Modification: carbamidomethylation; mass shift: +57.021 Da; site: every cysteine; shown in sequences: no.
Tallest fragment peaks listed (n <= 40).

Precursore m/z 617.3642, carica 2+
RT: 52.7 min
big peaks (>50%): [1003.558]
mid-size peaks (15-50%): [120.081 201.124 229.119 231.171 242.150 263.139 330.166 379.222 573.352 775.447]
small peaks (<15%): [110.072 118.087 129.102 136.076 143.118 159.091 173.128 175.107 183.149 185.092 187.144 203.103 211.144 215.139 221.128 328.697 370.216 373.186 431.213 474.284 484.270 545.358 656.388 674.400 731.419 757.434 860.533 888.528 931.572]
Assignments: 118.087 [y1]; 120.081 [imm. F]; 173.128 [int. VT-CO]; 175.107 [int. TT-CO]; 185.092 [int. TT-H2O]; 187.144 [int. TL-CO]; 201.124 [int. VT]; 203.103 [int. TT]; 215.139 [int. TL]; 229.119 [int. LD]; 231.171 [y2]; 328.697 [b6-H2O 2+]; 330.166 [int. TLD]; 379.222 [b7-H2O 2+]; 431.213 [int. TTLD]; 474.284 [b4]; 545.358 [a5]; 573.352 [b5]; 656.388 [b6-H2O]; 674.400 [b6]; 757.434 [b7-H2O]; 775.447 [b7]; 860.533 [a8]; 888.528 [b8]; 1003.558 [b9]
Match: RLFGVTTLDIV
Estimated confidence: 99%
Also possible: nothing close
Molecular formula: C57H96N14O16; Monoisotopic mass: 1232.7129 Da; Precursor mass error: +0.8 ppm; Intensity explained: 74%; Bond coverage: 7 of 10; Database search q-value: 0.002; Observed mass: 1232.714 Da; Termini: one end was not made by the enzyme; Order not fixed by the main ion series: R1-G4

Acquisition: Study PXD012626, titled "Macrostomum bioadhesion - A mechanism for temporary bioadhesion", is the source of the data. In terms of species, the sample is from Macrostomum lignano. Recorded for this sample: strain: DV1. Protease used: trypsin. The mass spectrometer used was Q Exactive, with HCD as the fragmentation method.